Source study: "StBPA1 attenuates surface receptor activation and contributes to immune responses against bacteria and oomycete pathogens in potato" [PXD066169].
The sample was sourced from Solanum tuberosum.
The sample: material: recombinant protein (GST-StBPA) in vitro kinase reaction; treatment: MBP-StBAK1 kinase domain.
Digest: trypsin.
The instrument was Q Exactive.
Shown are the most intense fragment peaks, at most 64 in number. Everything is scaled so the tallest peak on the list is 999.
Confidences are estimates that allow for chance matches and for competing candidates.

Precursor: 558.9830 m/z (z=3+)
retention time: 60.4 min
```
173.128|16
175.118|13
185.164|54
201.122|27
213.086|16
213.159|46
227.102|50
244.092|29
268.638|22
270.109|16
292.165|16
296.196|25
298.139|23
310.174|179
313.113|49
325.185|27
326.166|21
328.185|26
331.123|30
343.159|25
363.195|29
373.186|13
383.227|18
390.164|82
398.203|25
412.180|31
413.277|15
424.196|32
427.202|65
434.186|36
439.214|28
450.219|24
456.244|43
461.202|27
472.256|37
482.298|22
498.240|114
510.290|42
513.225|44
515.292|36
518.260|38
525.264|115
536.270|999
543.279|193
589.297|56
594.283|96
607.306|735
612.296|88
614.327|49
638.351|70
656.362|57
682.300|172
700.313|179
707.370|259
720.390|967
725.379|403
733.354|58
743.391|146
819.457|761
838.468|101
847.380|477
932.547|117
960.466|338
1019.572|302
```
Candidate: IVDQSISIVLAPEYK, probability 99%
Elemental formula: C77H127N17O24; Theoretical neutral mass: 1673.9240 Da; Precursor mass error: +1.9 ppm; Matched intensity: 71%; Bond coverage: 12 of 14; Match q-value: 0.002; Precursor neutral mass: 1673.927 Da; Order not fixed by the main ion series: I1-V2, Y14-K15
Explained peaks:
* 173.128 = int. SI-CO
* 185.164 = a2
* 201.122 = int. SI
* 213.159 = b2
* 227.102 = int. PE
* 244.092 = int. DQ
* 268.638 = y4^2
* 292.165 = y2-H2O
* 298.139 = int. APE
* 310.174 = y2
* 313.113 = int. DQS-H2O
* 328.185 = b3
* 331.123 = int. DQS
* 343.159 = int. VDQ
* 390.164 = int. PEY
* 413.277 = int. ISIV
* 439.214 = y3
* 456.244 = b4
* 461.202 = int. APEY
* 510.290 = y9^2
* 518.260 = y4-H2O
* 525.264 = b5-H2O
* 536.270 = y4
* 543.279 = b5
* 589.297 = y5-H2O
* 607.306 = y5
* 638.351 = b6-H2O
* 656.362 = b6
* 720.390 = y6
* 725.379 = b7-H2O
* 743.391 = b7
* 819.457 = y7
* 838.468 = b8-H2O
* 932.547 = y8
* 1019.572 = y9